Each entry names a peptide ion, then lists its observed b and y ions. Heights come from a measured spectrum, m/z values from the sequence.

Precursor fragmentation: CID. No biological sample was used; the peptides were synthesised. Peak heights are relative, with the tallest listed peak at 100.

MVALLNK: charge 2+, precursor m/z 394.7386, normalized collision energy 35
657.429 (14.0) "y(6)"
558.361 (100.0) "y(5)"
528.321 (1.0) "b(5)"
487.324 (6.0) "y(4)"
415.237 (2.0) "b(4)"
374.240 (5.0) "y(3)"
302.153 (5.0) "b(3)"
261.156 (2.0) "y(2)"
231.116 (32.0) "b(2)"

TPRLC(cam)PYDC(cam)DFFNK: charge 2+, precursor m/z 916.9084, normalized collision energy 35
1686.704 (8.0) "b(13)"
1572.661 (29.0) "b(12)"
1478.608 (6.0) "y(11)"
1425.593 (29.0) "b(11)"
1365.524 (5.0) "y(10)"
1278.524 (74.0) "b(10)"
1205.493 (26.0) "y(9)"
1163.497 (6.0) "b(9)"
1108.440 (2.0) "y(8)"
1003.467 (100.0) "b(8)"
945.377 (11.0) "y(7)"
888.440 (18.0) "b(7)"
866.385 (10.0) "y(13)²⁺"
843.856 (6.0) "b(13)²⁺"
830.350 (80.0) "y(6)"
817.858 (16.0) "y(12)²⁺"
786.834 (7.0) "b(12)²⁺"
725.376 (3.0) "b(6)"
713.300 (9.0) "b(11)²⁺"
683.266 (12.0) "y(10)²⁺"
670.320 (4.0) "y(5)"
639.766 (6.0) "b(10)²⁺"
628.324 (30.0) "b(5)"
555.293 (48.0) "y(4)"
502.237 (2.0) "b(8)²⁺"
468.293 (4.0) "b(4)"
444.723 (1.0) "b(7)²⁺"
408.224 (12.0) "y(3)"
355.209 (4.0) "b(3)"
261.156 (3.0) "y(2)"

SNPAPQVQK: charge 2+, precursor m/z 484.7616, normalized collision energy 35
822.410 (1.0) "b(8)"
767.441 (37.0) "y(7)"
670.388 (2.0) "y(6)"
599.351 (18.0) "y(5)"
467.225 (2.0) "b(5)"
384.224 (100.0) "y(7)²⁺"
370.172 (8.0) "b(4)"
202.082 (13.0) "b(2)"

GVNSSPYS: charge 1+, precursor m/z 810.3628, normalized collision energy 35
705.320 (34.0) "b(7)"
654.273 (16.0) "y(6)"
542.257 (4.0) "b(6)"
540.230 (5.0) "y(5)"
453.198 (17.0) "y(4)"
445.204 (43.0) "b(5)"
366.166 (100.0) "y(3)"
271.140 (3.0) "b(3)"
269.113 (3.0) "y(2)"

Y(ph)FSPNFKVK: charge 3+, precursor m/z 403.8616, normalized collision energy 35
732.440 (1.0) "y(6)"
635.388 (11.0) "y(5)"
521.345 (12.0) "y(4)"
483.774 (15.0) "y(8)²⁺"
478.137 (10.0) "b(3)"
410.240 (76.0) "y(7)²⁺"
391.105 (100.0) "b(2)"
374.276 (7.0) "y(3)"
366.724 (57.0) "y(6)²⁺"
318.197 (4.0) "y(5)²⁺"
261.176 (1.0) "y(4)²⁺"
246.181 (3.0) "y(2)"
147.113 (3.0) "y(1)"

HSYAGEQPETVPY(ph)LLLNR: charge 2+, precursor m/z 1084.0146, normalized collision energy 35
1992.910 (2.0) "b(17)"
1942.931 (5.0) "y(16)"
1878.867 (3.0) "b(16)"
1779.868 (5.0) "y(15)"
1765.783 (3.0) "b(15)"
1708.831 (8.0) "y(14)"
1652.699 (3.0) "b(14)"
1539.615 (3.0) "b(13)"
1522.766 (1.0) "y(12)"
1394.708 (72.0) "y(11)"
1297.655 (3.0) "y(10)"
1296.585 (9.0) "b(12)"
1199.533 (53.0) "b(11)"
1168.613 (15.0) "y(9)"
1100.464 (6.0) "b(10)"
1067.565 (21.0) "y(8)"
1015.485 (3.0) "y(17)²⁺"
999.417 (11.0) "b(9)"
996.959 (2.0) "b(17)²⁺"
971.969 (10.0) "y(16)²⁺"
968.497 (100.0) "y(7)"
939.937 (3.0) "b(16)²⁺"
890.438 (3.0) "y(15)²⁺"
883.395 (2.0) "b(15)²⁺"
871.444 (4.0) "y(6)"
870.374 (5.0) "b(8)"
854.919 (2.0) "y(14)²⁺"
826.853 (5.0) "b(14)²⁺"
773.321 (38.0) "b(7)"
697.858 (2.0) "y(11)²⁺"
645.263 (9.0) "b(6)"
628.414 (6.0) "y(5)"
550.736 (1.0) "b(10)²⁺"
516.220 (2.0) "b(5)"
515.330 (3.0) "y(4)"
500.212 (1.0) "b(9)²⁺"
459.199 (6.0) "b(4)"
402.246 (3.0) "y(3)"
388.162 (1.0) "b(3)"

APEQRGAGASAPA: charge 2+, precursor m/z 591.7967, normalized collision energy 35
1014.496 (2.0) "y(11)"
996.486 (100.0) "b(11)"
925.449 (11.0) "b(10)"
885.454 (3.0) "y(10)"
838.417 (11.0) "b(9)"
767.379 (4.0) "b(8)"
757.395 (2.0) "y(9)"
710.358 (7.0) "b(7)"
639.321 (1.0) "b(6)"
582.299 (10.0) "b(5)"
556.278 (7.0) "y(12)²⁺"
547.273 (10.0) "b(12)²⁺"
544.273 (1.0) "y(7)"
507.752 (1.0) "y(11)²⁺"
498.746 (15.0) "b(11)²⁺"
473.235 (1.0) "y(6)"
463.228 (6.0) "b(10)²⁺"
426.198 (1.0) "b(4)"
419.712 (1.0) "b(9)²⁺"
384.193 (2.0) "b(8)²⁺"
355.683 (1.0) "b(7)²⁺"
345.177 (1.0) "y(4)"
258.145 (4.0) "y(3)"
187.108 (26.0) "y(2)"

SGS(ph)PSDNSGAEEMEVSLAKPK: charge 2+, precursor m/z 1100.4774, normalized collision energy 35
1956.789 (8.0) "b(19)"
1828.694 (4.0) "b(18)"
1757.657 (2.0) "b(17)"
1704.811 (3.0) "y(16)"
1589.784 (15.0) "y(15)"
1557.541 (5.0) "b(15)"
1475.741 (9.0) "y(14)"
1458.473 (3.0) "b(14)"
1388.709 (9.0) "y(13)"
1331.688 (6.0) "y(12)"
1329.430 (3.0) "b(13)"
1260.650 (10.0) "y(11)"
1198.390 (2.0) "b(12)"
1131.608 (10.0) "y(10)"
1069.347 (4.0) "b(11)"
1056.961 (1.0) "y(20)²⁺"
1028.451 (16.0) "y(19)²⁺"
1002.565 (13.0) "y(9)"
978.898 (3.0) "b(19)²⁺"
944.951 (100.0) "y(18)²⁺"
896.425 (7.0) "y(17)²⁺"
871.525 (10.0) "y(8)"
869.267 (1.0) "b(9)"
852.909 (5.0) "y(16)²⁺"
795.396 (11.0) "y(15)²⁺"
742.482 (13.0) "y(7)"
643.414 (23.0) "y(6)"
611.171 (9.0) "b(6)"
556.382 (5.0) "y(5)"
496.144 (1.0) "b(5)"
443.298 (5.0) "y(4)"
372.261 (9.0) "y(3)"

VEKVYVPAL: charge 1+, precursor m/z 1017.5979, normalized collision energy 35
886.503 (5.0) "b(8)"
815.466 (2.0) "b(7)"
789.487 (2.0) "y(7)"
718.413 (100.0) "b(6)"
619.345 (8.0) "b(5)"
456.282 (4.0) "b(4)"
357.213 (1.0) "b(3)"
300.192 (1.0) "y(3)"

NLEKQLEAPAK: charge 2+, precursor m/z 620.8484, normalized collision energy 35
1094.584 (16.7) "b(10)"
1023.547 (1.9) "b(9)"
1013.563 (55.6) "y(9)"
926.494 (44.4) "b(8)"
884.520 (66.7) "y(8)"
855.457 (68.5) "b(7)"
756.425 (64.8) "y(7)"
726.414 (11.1) "b(6)"
628.366 (27.8) "y(6)"
613.330 (24.1) "b(5)"
563.827 (25.9) "y(10)²⁺"
547.796 (1.9) "b(10)²⁺"
515.282 (22.2) "y(5)"
507.285 (29.6) "y(9)²⁺"
485.272 (11.1) "b(4)"
463.751 (1.9) "b(8)²⁺"
442.764 (14.8) "y(8)²⁺"
386.240 (100.0) "y(4)"
357.177 (25.9) "b(3)"
315.203 (51.9) "y(3)"
258.145 (3.7) "y(5)²⁺"
228.134 (22.2) "b(2)"
218.150 (3.7) "y(2)"

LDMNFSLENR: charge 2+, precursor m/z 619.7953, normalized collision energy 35
1125.499 (11.0) "y(9)"
1064.472 (5.0) "b(9)"
1010.472 (47.0) "y(8)"
950.429 (11.0) "b(8)"
879.432 (70.0) "y(7)"
821.386 (15.0) "b(7)"
765.389 (100.0) "y(6)"
708.302 (11.0) "b(6)"
563.253 (6.0) "y(9)²⁺"
531.289 (56.0) "y(4)"
505.740 (74.0) "y(8)²⁺"
474.202 (28.0) "b(4)"
440.220 (3.0) "y(7)²⁺"
418.204 (61.0) "y(3)"
383.198 (3.0) "y(6)²⁺"
360.159 (8.0) "b(3)"
289.162 (56.0) "y(2)"
229.118 (15.0) "b(2)"
175.119 (2.0) "y(1)"

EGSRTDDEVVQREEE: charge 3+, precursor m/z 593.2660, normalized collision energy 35
1088.485 (2.0) "b(10)"
989.417 (16.0) "b(9)"
890.349 (9.0) "b(8)"
888.442 (3.0) "y(7)"
815.869 (100.0) "b(14)²⁺"
789.374 (33.0) "y(6)"
761.306 (2.0) "b(7)"
752.847 (11.0) "y(12)²⁺"
751.348 (47.0) "b(13)²⁺"
690.305 (42.0) "y(5)"
686.826 (5.0) "b(12)²⁺"
674.797 (2.0) "y(11)²⁺"
608.776 (6.0) "b(11)²⁺"
566.759 (2.0) "y(9)²⁺"
562.247 (18.0) "y(4)"
544.746 (31.0) "b(10)²⁺"
531.252 (3.0) "b(5)"
509.246 (1.0) "y(8)²⁺"
495.212 (21.0) "b(9)²⁺"
445.678 (4.0) "b(8)²⁺"
444.725 (6.0) "y(7)²⁺"
430.204 (1.0) "b(4)"
406.146 (3.0) "y(3)"
395.190 (24.0) "y(6)²⁺"
345.656 (3.0) "y(5)²⁺"
277.103 (3.0) "y(2)"
187.071 (2.0) "b(2)"

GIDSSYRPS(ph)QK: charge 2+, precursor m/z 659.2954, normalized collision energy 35
1171.478 (8.0) "b(10)"
1147.478 (5.0) "y(9)"
1043.419 (4.0) "b(9)"
1032.451 (5.0) "y(8)"
945.419 (25.0) "y(7)"
876.421 (1.0) "b(8)"
858.387 (12.0) "y(6)"
779.368 (100.0) "b(7)"
695.324 (8.0) "y(5)"
630.785 (8.0) "y(10)²⁺"
623.267 (5.0) "b(6)"
574.243 (19.0) "y(9)²⁺"
539.223 (38.0) "y(4)"
516.729 (41.0) "y(8)²⁺"
473.213 (2.0) "y(7)²⁺"
460.204 (8.0) "b(5)"
442.170 (12.0) "y(3)"
438.714 (2.0) "b(8)²⁺"
390.188 (1.0) "b(7)²⁺"
373.172 (5.0) "b(4)"
286.140 (5.0) "b(3)"
275.171 (6.0) "y(2)"